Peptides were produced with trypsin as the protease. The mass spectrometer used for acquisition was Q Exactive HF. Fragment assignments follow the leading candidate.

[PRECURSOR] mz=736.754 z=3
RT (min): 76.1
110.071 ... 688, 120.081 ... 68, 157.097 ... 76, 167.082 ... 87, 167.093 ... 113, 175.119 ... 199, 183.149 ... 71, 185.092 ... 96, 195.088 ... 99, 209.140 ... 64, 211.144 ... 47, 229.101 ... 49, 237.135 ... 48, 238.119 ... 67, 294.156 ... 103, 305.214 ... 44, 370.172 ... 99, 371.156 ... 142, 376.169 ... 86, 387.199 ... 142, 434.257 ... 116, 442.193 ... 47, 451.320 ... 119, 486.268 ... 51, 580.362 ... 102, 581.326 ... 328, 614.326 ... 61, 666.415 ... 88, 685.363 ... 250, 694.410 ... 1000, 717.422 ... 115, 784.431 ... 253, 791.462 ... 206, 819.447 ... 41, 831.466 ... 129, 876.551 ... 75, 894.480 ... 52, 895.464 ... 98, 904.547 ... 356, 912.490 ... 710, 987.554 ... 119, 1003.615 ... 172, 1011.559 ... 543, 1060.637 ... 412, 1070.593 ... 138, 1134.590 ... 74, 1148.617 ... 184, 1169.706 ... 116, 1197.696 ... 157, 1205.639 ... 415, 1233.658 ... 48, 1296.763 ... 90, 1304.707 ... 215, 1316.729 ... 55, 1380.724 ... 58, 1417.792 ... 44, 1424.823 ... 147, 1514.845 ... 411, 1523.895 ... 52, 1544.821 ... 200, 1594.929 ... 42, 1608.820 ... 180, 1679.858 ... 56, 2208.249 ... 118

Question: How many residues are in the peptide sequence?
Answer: 17 residues long.

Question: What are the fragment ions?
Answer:
175.119,y1
387.199,y3
486.268,y4
614.326,y5
685.363,y6
784.431,y7
912.490,y8
1011.559,y9
1148.617,y10
1205.639,y11
1304.707,y12
1417.792,y13
1514.845,y14
434.257,b1
581.326,b2
694.410,b3
791.462,b4
904.547,b5
1003.615,b6
1060.637,b7
1197.696,b8
1296.763,b9
1424.823,b10
1523.895,b11
1594.929,b12
370.172,y3-NH3
894.480,y8-H2O
895.464,y8-NH3
666.415,a3
876.551,a5
1169.706,a8
2208.249,parent
157.097,internal VG
167.093,internal GH-CO
183.149,internal LP-CO
195.088,internal GH
209.140,internal HV-CO
211.144,internal LP
237.135,internal HV
294.156,internal VGH
110.071,imm(H)
120.081,imm(F)
305.214,intact tag

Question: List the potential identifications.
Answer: [+304.2071]-EFLPIVGHVQVAQVPDR
Estimated probability: 99%

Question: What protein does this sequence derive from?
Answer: Putative hydroxypyruvate isomerase (Hyi, F1LZJ4), residues 203 to 219 (other genes whose proteins hold it: 1).

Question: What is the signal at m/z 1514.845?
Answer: The peak at m/z 1514.845 is y14: the last 14 residues (PIVGHVQVAQVPDR), charge 1+.

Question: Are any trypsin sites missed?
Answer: Zero missed sites.

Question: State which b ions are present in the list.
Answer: b1, b2, b3, b4, b5, b6, b7, b8, b9, b10, b11 and b12.